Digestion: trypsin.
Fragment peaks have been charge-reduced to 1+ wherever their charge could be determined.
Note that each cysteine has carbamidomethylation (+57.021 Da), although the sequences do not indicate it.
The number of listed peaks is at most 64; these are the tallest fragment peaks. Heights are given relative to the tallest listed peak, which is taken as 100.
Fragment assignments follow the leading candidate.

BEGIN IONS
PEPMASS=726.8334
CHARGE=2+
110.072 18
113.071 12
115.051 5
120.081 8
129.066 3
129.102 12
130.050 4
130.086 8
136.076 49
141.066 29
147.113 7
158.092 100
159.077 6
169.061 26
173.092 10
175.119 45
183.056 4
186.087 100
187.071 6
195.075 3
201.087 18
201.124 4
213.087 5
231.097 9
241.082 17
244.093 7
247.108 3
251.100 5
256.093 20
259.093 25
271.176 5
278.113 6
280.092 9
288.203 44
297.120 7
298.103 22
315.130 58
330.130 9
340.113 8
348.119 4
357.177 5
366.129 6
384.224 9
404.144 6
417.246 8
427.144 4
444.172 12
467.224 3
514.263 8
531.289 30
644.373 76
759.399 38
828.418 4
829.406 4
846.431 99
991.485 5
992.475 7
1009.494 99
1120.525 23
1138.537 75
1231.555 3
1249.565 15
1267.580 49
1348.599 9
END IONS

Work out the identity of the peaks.
136.076 = imm(Y) | 158.092 = a2 | 169.061 = b2-NH3 | 173.092 = internal AE-CO | 175.119 = y1 | 186.087 = b2 | 201.087 = internal AE | 231.097 = internal EE-CO | 241.082 = internal EE-H2O | 244.093 = internal NE | 259.093 = internal EE | 271.176 = y2-NH3 | 288.203 = y2 | 297.120 = b3-H2O | 298.103 = b3-NH3 | 315.130 = b3 | 330.130 = internal AEE | 348.119 = internal YSD-H2O | 357.177 = internal INE | 366.129 = internal YSD | 417.246 = y3 | 427.144 = b4-NH3 | 444.172 = b4 | 514.263 = y4-NH3 | 531.289 = y4 | 644.373 = y5 | 759.399 = y6 | 828.418 = y7-H2O | 829.406 = y7-NH3 | 846.431 = y7 | 991.485 = y8-H2O | 992.475 = y8-NH3 | 1009.494 = y8 | 1120.525 = y9-H2O | 1138.537 = y9 | 1249.565 = y10-H2O | 1267.580 = y10

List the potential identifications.
NAEEYSDINELR [confident, 99%]

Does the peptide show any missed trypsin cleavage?
No.

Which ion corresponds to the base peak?
m/z 158.092 = a2; the first 2 residues (NA), charge 1+, minus CO.